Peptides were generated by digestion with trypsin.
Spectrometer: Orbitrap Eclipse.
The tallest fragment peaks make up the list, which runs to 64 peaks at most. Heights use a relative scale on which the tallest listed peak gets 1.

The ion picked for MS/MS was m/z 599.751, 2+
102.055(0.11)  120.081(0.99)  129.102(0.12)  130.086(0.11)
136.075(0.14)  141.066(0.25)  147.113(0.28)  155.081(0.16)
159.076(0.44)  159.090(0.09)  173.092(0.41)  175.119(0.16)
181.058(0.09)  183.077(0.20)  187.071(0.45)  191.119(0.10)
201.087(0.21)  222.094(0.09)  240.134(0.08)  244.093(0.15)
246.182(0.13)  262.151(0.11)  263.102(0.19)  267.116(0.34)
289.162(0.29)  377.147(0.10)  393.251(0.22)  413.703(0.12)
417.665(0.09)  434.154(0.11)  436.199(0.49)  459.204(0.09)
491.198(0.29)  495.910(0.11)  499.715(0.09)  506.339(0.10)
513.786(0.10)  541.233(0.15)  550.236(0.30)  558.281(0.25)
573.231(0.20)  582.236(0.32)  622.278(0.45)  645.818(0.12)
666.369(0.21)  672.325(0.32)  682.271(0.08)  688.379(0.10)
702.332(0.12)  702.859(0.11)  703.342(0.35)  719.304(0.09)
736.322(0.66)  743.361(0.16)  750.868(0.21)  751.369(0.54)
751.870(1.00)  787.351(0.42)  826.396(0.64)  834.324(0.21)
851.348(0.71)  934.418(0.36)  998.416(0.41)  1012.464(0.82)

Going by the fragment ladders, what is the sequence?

With a charge of 2+, the precursor at m/z 599.751 amounts to 1197.487 Da as a neutral molecule.

y fragments, read from the C-terminus, starting with one water and one proton (19.018):
y1 175.119: +156.101 = R
y2 289.162: +114.043 = N
y3 436.199: +147.037 = M(+15.99)
y4 622.278: +186.079 = W
y5 736.322: +114.044 = N
y6 851.348: +115.026 = D
y7 998.416: +147.068 = F
Interval from the last y ion to the full peptide (MH+): 200.08 = possibly A + E (order not shown)

So far the sequence reads [gap 200.08]FDNWM[+15.9949]NR, with masses in place of the unread parts.

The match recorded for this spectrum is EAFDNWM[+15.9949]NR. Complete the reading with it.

Gap 200.08 -> EA (200.080)
The peptide's calculated mass is 1197.487 Da.

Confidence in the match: 0.99
Interpreted peaks:
mz,ion
102.055,a1
120.081,imm(F)
159.090,imm(W)
173.092,a2
175.119,y1
183.077,b2-H2O
201.087,b2
289.162,y2
377.147,internal FDN
417.665,y6-NH3 2+
436.199,y3
491.198,y7-NH3 2+
499.715,y7 2+
558.281,y4-CH4SO
622.278,y4
672.325,y5-CH4SO
736.322,y5
787.351,y6-CH4SO
834.324,y6-NH3
851.348,y6
934.418,y7-CH4SO
998.416,y7
Probably mixed in: GEGEC[+57.0215]C[+57.0215]LFVK (2+), giving y1 147.113, b2 187.071, b3 244.093, y2 246.182, y3 393.251, y4 506.339, y5 666.369, y6 826.396, y8 1012.464